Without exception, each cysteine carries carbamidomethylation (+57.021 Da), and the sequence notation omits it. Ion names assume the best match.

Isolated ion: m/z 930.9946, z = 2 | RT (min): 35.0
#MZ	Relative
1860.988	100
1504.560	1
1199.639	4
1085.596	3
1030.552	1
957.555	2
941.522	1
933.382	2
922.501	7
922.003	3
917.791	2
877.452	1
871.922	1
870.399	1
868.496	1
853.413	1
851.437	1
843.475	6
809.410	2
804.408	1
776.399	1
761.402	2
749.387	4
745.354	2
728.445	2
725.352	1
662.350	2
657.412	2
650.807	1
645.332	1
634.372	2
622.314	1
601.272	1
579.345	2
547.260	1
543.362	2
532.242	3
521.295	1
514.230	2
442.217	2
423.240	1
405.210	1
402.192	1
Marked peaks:
543.362 y5
657.412 y6 +N
728.445 y7 +A
843.475 y8 +D
1085.596 y10 +EL
1199.639 y11 +N
405.210 b3 +QYL
662.350 b6 +SGL
776.399 b7 +N
532.242 b5-NH3
645.332 b6-NH3
922.003 precursor-H2O++
1860.988 precursor
922.501 precursor-H2O++ M+1
Ranking:
1. QYLSGLNELDANALAIR, high, 90%
Modifications: none; Molecular formula: C81H133N23O27; Precursor error: +0.3 ppm; Bonds covered: 7 of 16; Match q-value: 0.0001

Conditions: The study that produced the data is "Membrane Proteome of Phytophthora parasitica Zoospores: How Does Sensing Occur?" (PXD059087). The sample derives from Phytophthora nicotianae. Recorded for this sample: material: zoospore flagella membrane fraction; time: zoospore stage; medium: V8 liquid medium, then 2% water agar for 7 days, zoospores released in water; extract: membrane-enriched (Mem-PER), SDS-PAGE gel band in-gel tryptic digest. Protease for the digest: trypsin. These spectra were measured on timsTOF Pro.